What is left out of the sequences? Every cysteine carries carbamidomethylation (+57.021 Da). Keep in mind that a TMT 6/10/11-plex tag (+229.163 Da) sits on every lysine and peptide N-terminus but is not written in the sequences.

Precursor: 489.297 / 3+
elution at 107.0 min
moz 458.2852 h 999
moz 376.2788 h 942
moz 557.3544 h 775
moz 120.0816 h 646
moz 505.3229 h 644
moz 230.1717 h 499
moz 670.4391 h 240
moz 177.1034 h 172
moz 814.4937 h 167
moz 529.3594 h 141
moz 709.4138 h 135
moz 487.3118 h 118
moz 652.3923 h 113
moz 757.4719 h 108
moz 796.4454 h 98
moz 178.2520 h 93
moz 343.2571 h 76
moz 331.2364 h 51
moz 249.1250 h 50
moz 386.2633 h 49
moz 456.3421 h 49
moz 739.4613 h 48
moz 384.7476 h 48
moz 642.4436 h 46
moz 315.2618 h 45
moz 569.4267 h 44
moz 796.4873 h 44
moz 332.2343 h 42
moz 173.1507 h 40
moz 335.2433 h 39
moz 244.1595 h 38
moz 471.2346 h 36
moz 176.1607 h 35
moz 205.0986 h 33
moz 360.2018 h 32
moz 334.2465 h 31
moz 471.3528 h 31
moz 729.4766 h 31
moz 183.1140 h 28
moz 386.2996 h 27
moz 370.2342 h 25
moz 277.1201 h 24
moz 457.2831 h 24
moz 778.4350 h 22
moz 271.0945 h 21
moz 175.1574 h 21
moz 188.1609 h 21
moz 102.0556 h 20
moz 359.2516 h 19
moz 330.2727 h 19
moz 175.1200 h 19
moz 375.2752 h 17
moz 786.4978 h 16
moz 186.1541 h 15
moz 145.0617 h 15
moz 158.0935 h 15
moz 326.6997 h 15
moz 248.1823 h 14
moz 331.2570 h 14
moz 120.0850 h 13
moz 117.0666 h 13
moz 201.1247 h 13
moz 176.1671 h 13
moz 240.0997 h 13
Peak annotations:
y1 +K	376.2788
y2 +E	505.3229
y3 +F	652.3923
y3++	326.6997
y4 +G	709.4138
y5 +S	796.4454
b1 +L	343.2571
b2 +D	458.2852
b3 +V	557.3544
b4 +L	670.4391
b5 +S	757.4719
b6 +G	814.4937
y1-NH3	359.2516
y2-H2O	487.3118
y2-H2O++	244.1595
y5-H2O	778.4350
b5-H2O	739.4613
b6-H2O	796.4873
a1	315.2618
a3	529.3594
a4	642.4436
a5	729.4766
a6	786.4978
internal SG-CO	117.0666
internal SG	145.0617
internal GF-CO	177.1034
internal LS-H2O	183.1140
internal LS	201.1247
internal GF	205.0986
internal FE-CO	249.1250
internal FE	277.1201
imm. E	102.0556
imm. F	120.0816
whole tag	230.1717
Candidate: LDVLSGFEK
Estimated confidence: 99%
Other candidates: none found
Modified residues: only the fixed ones | Chemical formula: C62[13C]8H114N12[15N]2O19 | Calculated monoisotopic mass: 1464.8594 Da | Intensity explained: 88% | Organism: Desulfitobacterium hafniense | Observed mass: 1464.869 Da | Residues whose order the peaks leave open: none

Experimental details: Sample: Desulfitobacterium hafniense DCB-2. Conditions of this sample: strain: DCB-2; material: cells; extract: OFF-Gel peptide fraction; fraction: 02. The peptides result from digestion with trypsin. Spectra from Orbitrap Fusion Lumos, fragmentation method HCD.